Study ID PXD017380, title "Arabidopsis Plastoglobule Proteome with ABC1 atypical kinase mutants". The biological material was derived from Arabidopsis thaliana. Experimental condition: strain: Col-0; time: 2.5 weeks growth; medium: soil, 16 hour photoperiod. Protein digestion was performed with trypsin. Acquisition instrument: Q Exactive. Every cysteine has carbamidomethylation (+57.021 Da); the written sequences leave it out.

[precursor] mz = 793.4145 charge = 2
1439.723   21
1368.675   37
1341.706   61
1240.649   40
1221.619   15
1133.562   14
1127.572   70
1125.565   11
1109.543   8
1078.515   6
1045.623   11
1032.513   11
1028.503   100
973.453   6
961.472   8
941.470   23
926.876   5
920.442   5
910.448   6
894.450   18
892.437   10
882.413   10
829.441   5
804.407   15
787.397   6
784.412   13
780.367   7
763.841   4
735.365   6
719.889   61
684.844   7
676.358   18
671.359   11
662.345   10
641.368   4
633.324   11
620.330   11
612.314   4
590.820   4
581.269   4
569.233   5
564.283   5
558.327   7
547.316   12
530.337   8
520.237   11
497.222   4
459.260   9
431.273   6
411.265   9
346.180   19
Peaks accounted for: 547.316 (y5) | 676.358 (y6) | 804.407 (y7) | 941.470 (y8) | 1028.503 (y9) | 1127.572 (y10) | 564.283 (y10^2) | 1240.649 (y11) | 1341.706 (y12) | 671.359 (y12^2) | 719.889 (y13^2) | 346.180 (b3) | 459.260 (b4) | 558.327 (b5) | 620.330 (b11^2) | 1368.675 (b12) | 684.844 (b12^2) | 1439.723 (b13) | 787.397 (y7-NH3) | 612.314 (y11-NH3^2) | 662.345 (y12-H2O^2) | 1109.543 (b10-NH3) | 1221.619 (b11-H2O) | 530.337 (a5) | 784.412 (p-H2O^2)
Suggested sequence: FPTLVSHQESLEAK
Probability correct: 0.99
PTMs: none | Chemical formula: C71H112N18O23 | Intensity explained: 75% | Backbone bonds with an ion: 12 of 13 | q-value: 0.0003 | Species: Arabidopsis thaliana | Neutral mass: 1584.814 Da